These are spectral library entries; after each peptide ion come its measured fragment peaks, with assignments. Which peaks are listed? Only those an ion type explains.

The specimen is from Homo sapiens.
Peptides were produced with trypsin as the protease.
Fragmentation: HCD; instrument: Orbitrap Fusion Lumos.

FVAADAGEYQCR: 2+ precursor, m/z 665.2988
	peak 219.147 769 (a2)
	peak 318.174 197 (b3)
	peak 406.199 50 (y3)
	peak 504.237 21 (b5)
	peak 569.236 126 (y4)
	peak 698.288 63 (y5)
	peak 755.319 321 (y6)
	peak 941.369 421 (y8)
	peak 1012.407 352 (y9)
	peak 1066.382 27 (y10-NH3)
	peak 1083.468 999 (y10)
	peak 1182.536 29 (y11)
Match confidence: 99%